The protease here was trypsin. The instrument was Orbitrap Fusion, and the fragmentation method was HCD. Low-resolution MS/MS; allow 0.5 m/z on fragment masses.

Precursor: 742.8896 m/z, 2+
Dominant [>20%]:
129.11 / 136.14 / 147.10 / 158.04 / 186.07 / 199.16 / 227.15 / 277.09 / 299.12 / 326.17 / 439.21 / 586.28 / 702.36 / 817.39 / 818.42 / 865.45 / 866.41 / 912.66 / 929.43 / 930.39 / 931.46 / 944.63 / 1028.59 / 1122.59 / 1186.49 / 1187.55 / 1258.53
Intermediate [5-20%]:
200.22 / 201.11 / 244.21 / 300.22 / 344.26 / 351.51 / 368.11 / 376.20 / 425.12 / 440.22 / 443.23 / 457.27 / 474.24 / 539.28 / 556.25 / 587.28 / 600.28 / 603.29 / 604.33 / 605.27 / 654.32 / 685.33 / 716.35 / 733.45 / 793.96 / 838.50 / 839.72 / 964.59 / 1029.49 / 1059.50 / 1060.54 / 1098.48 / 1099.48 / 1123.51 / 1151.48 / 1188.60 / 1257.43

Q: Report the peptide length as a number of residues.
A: 13 residues in total.

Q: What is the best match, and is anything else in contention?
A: NAISAVPVM[Oxidation]PWRQ
Conf.: near certain

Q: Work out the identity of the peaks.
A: 129.11 [y1-H2O]; 147.10 [y1]; 158.04 [a2]; 186.07 [b2]; 299.12 [b3]; 368.11 [b4-H2O]; 439.21 [b5-H2O]; 457.27 [b5]; 539.28 [b6-NH3]; 556.25 [b6]; 586.28 [y4]; 733.45 [y5]; 929.43 [y7]; 930.39 [y7 13C]; 1028.59 [y8]; 1029.49 [y8 13C]; 1099.48 [y9]; 1186.49 [y10]; 1187.55 [y10 13C]

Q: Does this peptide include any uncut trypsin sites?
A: n = 1; after R12.

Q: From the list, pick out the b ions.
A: b2, b3, b5 and b6.